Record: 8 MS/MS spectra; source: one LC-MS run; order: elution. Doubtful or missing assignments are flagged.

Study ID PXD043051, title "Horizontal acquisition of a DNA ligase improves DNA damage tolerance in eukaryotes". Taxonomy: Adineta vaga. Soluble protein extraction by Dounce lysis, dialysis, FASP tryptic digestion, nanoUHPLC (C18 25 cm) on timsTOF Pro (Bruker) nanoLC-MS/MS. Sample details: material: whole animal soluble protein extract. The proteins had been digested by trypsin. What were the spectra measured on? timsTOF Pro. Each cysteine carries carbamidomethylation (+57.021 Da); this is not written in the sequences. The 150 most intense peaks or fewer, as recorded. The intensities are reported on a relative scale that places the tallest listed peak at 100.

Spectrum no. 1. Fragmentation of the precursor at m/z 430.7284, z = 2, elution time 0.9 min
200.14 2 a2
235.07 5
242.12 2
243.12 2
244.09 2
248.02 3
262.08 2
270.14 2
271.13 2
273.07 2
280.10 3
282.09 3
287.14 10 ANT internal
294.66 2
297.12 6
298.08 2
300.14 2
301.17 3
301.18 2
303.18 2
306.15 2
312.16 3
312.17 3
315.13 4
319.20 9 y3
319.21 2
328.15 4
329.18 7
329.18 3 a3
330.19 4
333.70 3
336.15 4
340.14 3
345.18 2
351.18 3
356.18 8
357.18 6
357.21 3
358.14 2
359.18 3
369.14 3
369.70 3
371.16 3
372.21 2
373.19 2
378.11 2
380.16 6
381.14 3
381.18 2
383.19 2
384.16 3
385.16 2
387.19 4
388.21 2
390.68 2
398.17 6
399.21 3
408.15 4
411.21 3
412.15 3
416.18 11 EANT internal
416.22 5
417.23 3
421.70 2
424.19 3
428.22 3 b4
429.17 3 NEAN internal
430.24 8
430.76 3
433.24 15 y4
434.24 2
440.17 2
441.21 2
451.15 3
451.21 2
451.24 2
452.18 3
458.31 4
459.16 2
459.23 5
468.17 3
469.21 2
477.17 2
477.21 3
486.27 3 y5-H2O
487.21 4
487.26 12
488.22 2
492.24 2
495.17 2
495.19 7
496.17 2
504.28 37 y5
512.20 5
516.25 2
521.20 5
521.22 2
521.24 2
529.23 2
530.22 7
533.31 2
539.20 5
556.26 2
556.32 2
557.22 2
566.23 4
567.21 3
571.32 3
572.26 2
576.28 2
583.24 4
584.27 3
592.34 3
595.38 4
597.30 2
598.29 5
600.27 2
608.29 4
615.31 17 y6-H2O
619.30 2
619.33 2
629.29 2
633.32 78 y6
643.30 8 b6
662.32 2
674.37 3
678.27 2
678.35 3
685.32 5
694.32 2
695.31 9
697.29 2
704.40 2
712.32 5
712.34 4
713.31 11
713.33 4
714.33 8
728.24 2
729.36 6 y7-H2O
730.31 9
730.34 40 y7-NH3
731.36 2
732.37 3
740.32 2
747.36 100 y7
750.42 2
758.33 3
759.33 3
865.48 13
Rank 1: LNEANTAK, 0.99
Bonds covered: 6 of 7
Observed mass: 859.442 Da

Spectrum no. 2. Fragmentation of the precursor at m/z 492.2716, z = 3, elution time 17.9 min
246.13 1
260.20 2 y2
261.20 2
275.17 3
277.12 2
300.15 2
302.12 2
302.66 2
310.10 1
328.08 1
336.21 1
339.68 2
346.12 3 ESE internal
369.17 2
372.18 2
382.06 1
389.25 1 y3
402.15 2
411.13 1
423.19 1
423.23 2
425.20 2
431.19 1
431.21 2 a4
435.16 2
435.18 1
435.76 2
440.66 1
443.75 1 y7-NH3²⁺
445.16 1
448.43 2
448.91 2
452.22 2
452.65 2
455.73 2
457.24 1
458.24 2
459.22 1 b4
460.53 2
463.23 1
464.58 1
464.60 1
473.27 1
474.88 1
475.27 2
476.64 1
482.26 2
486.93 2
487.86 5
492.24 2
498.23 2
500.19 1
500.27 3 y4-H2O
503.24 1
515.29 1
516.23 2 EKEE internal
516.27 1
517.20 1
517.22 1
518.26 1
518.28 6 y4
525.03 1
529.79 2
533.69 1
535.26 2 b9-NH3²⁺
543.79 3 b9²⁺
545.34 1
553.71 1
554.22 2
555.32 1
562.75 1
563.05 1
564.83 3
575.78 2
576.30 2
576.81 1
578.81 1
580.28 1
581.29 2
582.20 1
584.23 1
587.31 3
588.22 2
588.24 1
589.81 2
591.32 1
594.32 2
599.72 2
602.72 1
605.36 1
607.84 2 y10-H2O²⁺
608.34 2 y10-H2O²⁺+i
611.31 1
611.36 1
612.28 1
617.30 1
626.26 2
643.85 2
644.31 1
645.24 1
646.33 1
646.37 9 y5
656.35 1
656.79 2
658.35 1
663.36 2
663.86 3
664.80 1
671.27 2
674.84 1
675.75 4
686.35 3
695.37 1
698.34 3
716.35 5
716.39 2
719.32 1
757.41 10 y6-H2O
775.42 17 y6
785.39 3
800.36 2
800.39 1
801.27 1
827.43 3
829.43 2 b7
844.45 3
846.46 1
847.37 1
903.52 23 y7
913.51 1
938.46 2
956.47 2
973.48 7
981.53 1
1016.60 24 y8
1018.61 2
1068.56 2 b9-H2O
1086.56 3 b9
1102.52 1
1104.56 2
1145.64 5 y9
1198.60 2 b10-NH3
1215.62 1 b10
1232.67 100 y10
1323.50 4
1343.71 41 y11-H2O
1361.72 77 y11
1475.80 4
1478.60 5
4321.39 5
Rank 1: LESELKEKEELK, 0.99
Bonds covered: 10 of 11
Observed mass: 1473.793 Da

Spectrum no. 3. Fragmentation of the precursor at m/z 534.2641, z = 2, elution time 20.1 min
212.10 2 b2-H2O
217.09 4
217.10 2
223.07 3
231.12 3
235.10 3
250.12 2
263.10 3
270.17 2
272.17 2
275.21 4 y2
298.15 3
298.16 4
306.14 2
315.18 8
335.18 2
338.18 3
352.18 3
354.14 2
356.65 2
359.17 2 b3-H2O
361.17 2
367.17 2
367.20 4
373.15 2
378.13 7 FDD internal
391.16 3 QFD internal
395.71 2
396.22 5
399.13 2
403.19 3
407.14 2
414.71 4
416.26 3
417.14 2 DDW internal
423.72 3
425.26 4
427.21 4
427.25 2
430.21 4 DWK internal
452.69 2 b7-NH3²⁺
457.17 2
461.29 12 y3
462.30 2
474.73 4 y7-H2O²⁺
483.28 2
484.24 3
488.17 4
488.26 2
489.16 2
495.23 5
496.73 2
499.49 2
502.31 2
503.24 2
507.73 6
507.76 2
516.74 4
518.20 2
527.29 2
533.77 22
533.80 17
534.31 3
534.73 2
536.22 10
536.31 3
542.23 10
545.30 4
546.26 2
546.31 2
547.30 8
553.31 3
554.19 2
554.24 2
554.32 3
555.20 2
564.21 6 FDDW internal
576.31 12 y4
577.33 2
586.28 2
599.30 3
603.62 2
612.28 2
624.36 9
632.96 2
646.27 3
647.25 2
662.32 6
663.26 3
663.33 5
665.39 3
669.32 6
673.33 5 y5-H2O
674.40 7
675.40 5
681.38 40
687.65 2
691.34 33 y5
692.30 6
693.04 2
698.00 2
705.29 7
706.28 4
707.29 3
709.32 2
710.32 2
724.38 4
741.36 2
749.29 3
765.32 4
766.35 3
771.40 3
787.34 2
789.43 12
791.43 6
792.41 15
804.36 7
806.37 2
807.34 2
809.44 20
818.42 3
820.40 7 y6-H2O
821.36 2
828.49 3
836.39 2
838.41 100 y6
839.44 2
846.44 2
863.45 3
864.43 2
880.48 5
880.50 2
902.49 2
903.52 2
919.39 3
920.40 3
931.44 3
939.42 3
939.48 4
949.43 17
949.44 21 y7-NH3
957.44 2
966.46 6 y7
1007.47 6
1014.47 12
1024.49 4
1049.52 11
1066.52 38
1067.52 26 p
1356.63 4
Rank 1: TQFDDWKK, 0.98
Bonds covered: 6 of 7
Observed mass: 1066.514 Da

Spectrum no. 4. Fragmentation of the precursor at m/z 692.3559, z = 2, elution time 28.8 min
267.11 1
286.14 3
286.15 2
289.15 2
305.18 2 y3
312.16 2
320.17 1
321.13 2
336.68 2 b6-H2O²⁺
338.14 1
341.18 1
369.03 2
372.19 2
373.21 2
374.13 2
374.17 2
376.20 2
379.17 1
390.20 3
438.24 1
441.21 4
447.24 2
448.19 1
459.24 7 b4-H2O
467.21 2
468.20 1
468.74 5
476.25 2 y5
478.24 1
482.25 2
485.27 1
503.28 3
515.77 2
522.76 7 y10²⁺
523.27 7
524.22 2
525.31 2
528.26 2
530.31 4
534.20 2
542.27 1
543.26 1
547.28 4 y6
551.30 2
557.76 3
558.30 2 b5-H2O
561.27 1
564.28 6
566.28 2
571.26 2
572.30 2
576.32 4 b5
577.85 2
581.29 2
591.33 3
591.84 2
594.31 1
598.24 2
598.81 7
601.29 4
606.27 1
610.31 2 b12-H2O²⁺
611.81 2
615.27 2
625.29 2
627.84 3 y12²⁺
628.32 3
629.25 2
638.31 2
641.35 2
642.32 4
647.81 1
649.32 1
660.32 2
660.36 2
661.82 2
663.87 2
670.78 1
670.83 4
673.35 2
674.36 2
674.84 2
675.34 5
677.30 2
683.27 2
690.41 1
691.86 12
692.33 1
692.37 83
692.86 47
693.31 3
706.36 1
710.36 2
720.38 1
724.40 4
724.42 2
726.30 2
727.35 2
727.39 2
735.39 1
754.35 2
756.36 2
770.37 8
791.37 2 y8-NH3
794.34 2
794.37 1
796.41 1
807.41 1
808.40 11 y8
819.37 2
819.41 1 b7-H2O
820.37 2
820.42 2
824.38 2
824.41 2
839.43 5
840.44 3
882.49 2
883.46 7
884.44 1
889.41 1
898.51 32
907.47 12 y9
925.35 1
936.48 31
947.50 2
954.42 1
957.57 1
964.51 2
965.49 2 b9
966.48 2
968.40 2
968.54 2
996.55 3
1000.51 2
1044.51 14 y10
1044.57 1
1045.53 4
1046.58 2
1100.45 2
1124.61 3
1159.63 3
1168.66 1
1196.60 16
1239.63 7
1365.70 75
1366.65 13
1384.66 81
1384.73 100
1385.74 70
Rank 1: EPIHVNFAGNSAK, 0.90
Bonds covered: 8 of 12
Observed mass: 1382.697 Da

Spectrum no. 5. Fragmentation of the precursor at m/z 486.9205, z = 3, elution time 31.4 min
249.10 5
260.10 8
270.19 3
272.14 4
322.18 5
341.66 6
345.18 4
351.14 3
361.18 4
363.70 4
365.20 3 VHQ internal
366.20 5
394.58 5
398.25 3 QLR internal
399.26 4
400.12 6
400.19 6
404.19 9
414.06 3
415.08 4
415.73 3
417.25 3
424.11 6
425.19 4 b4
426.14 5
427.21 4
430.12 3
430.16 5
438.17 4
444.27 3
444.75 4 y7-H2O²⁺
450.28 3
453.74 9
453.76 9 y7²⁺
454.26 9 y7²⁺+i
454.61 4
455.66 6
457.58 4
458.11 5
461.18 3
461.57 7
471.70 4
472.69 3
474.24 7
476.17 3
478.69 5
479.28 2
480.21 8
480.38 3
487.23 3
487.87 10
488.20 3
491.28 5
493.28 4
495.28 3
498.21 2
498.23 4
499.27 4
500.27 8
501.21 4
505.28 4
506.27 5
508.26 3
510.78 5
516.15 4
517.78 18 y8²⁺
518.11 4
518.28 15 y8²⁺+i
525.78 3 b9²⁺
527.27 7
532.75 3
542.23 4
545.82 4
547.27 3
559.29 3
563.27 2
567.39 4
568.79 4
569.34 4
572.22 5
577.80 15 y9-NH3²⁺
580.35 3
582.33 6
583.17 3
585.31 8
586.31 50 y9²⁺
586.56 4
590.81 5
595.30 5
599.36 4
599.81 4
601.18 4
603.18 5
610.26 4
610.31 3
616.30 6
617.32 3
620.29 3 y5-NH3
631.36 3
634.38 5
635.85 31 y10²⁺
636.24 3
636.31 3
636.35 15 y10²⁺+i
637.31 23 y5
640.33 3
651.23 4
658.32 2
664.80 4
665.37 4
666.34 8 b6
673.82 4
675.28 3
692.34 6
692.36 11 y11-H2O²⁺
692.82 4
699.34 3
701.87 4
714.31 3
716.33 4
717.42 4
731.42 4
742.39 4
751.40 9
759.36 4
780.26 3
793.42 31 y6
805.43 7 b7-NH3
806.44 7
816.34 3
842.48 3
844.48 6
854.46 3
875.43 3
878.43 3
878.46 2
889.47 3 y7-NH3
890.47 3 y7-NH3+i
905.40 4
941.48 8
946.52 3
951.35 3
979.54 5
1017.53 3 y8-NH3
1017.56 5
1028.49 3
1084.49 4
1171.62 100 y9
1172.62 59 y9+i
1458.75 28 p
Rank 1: GMVHQLRPMFSR, 0.90
Bonds covered: 7 of 11
Observed mass: 1457.740 Da

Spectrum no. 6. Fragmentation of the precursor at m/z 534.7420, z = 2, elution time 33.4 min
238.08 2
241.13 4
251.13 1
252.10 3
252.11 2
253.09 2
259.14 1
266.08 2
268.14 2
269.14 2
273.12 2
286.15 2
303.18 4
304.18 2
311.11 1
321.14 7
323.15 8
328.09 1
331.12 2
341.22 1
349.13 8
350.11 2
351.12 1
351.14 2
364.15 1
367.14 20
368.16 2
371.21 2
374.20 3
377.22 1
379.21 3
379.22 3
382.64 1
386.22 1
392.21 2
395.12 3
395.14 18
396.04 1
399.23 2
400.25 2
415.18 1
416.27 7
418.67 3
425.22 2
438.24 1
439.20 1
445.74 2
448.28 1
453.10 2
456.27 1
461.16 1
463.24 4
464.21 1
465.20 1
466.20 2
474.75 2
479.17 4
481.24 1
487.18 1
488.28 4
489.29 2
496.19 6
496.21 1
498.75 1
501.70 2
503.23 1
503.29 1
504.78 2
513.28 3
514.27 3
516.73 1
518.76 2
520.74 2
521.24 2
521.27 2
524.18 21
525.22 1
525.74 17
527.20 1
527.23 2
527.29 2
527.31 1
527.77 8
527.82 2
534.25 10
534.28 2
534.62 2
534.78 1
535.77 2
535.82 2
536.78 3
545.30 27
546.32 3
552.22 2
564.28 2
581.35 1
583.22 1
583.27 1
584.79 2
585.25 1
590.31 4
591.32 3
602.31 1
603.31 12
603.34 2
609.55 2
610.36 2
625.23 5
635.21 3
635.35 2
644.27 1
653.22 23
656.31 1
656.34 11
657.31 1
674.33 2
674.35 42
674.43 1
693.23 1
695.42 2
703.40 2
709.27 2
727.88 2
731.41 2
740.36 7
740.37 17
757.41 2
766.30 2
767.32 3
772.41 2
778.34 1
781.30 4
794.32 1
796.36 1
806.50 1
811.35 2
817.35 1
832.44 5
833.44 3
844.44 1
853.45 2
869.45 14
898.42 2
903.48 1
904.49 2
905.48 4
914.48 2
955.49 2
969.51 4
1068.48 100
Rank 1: none found
Observed mass: 1067.469 Da

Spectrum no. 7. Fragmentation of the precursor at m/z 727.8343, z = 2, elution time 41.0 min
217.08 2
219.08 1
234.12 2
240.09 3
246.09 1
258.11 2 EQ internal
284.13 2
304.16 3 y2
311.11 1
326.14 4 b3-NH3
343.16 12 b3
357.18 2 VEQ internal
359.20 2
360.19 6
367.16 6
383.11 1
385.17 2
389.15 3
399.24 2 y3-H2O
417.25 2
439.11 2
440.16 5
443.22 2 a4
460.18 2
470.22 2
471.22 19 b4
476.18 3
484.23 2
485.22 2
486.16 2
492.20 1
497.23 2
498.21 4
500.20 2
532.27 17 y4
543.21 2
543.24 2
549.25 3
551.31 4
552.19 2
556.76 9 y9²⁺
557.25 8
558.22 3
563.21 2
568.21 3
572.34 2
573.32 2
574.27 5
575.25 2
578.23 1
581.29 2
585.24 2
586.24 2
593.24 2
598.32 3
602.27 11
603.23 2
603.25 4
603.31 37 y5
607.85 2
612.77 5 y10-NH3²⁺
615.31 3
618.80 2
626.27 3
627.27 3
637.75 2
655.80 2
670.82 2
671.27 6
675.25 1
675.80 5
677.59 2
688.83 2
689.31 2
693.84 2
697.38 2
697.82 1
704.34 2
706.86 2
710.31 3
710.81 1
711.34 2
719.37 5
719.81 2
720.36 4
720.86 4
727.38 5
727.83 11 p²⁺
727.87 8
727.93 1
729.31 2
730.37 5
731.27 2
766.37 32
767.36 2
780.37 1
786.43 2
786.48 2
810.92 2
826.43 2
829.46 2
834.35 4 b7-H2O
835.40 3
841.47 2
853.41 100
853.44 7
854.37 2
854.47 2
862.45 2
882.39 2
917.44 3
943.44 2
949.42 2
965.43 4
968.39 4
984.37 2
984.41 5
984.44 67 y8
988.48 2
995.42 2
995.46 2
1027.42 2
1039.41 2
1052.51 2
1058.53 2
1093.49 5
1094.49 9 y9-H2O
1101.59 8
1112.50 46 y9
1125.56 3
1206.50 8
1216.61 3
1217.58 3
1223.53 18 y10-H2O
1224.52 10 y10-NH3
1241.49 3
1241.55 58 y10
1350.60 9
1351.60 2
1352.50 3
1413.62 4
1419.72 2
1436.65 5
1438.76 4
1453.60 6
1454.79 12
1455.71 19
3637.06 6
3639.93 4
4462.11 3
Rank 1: NVEQM[Oxidation]SFADIER, 0.99
Bonds covered: 6 of 11
Observed mass: 1453.654 Da

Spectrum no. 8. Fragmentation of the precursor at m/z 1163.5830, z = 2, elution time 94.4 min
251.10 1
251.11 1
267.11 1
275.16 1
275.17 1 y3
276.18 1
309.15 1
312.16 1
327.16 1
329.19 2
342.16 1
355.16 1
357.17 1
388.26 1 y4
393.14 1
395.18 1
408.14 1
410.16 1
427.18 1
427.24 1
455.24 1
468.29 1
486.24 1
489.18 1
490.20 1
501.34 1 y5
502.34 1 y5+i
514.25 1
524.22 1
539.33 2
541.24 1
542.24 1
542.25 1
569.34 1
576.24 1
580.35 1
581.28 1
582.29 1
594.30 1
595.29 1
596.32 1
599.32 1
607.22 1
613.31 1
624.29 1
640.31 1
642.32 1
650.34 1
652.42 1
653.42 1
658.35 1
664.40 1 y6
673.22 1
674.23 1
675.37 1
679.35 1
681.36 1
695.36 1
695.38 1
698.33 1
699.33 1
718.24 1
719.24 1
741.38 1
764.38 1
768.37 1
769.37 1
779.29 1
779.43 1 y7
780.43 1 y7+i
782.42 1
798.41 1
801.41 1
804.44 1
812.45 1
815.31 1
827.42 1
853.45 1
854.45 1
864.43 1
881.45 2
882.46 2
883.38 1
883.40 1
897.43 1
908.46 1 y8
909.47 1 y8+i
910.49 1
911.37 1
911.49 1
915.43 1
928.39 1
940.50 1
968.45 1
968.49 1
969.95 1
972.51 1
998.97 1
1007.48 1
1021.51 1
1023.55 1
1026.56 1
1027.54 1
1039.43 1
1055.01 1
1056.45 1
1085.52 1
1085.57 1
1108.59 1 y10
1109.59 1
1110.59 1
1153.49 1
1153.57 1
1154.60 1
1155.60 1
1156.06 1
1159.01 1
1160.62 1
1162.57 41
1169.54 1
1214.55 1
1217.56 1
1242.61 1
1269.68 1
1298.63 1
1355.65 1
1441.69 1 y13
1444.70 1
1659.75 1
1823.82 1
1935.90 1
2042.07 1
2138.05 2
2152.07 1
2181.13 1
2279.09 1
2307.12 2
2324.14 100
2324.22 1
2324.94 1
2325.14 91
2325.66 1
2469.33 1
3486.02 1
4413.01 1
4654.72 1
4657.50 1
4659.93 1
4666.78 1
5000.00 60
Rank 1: WTGAEVQISDMSLEDYILGAK, 0.55
Observed mass: 2325.151 Da